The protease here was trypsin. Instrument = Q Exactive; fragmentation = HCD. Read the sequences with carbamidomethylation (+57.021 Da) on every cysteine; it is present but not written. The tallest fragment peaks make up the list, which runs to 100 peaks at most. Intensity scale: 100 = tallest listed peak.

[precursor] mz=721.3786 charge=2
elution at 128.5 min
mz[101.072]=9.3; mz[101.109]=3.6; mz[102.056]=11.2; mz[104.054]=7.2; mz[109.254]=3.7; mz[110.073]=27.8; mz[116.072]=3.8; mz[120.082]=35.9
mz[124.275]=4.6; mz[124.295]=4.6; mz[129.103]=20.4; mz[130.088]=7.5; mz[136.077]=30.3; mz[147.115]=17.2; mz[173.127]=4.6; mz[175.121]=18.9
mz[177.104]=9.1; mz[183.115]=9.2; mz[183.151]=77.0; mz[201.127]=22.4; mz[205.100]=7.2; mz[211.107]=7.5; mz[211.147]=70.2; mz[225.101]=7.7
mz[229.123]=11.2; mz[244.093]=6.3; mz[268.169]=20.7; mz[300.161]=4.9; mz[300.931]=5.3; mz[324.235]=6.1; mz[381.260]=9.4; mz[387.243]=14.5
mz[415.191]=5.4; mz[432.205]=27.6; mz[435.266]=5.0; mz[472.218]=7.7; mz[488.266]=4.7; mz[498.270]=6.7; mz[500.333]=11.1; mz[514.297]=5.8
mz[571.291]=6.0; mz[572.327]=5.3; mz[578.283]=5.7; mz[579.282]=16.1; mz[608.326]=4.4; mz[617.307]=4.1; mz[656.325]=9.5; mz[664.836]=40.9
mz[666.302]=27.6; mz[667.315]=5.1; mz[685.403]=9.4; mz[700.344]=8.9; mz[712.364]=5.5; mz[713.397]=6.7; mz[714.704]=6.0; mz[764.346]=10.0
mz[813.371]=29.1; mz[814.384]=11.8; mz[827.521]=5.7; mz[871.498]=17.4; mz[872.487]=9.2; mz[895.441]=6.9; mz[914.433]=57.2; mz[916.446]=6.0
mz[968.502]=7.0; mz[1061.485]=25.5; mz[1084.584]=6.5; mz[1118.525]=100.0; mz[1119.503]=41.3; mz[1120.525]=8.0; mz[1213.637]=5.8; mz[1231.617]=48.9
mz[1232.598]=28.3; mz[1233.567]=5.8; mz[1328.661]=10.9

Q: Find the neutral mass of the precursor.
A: The expression (m/z − 1.00728) × 2 evaluates to 1440.743 Da.

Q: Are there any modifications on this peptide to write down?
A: No modifications to list.

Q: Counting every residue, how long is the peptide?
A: Residues: 12.

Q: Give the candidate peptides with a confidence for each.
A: LPLGFTFSFPCR [99%]

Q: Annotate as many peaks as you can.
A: 120.082 imm. F; 175.121 y1+; 177.104 int. GF-CO; 183.151 a2+; 205.100 int. GF; 211.147 b2+; 268.169 int. PLG; 324.235 b3+; 381.260 b4+; 432.205 y3+; 579.282 y4+; 656.325 y11-NH3++; 664.836 y11++; 666.302 y5+; 712.364 precursor-H2O++; 813.371 y6+; 914.433 y7+; 1061.485 y8+; 1118.525 y9+; 1231.617 y10+; 1328.661 y11+

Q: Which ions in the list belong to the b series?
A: b2, b3 and b4.

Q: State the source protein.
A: Hexokinase-3 (HK3, P52790), residues 602 to 613 (other genes whose proteins hold it: 1).

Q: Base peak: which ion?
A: m/z 1118.525 corresponds to y9+, i.e. the last 9 residues (GFTFSFPCR), charge 1+.

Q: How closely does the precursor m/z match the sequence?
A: The calculated m/z is 721.3685, so the error is +14.0 ppm.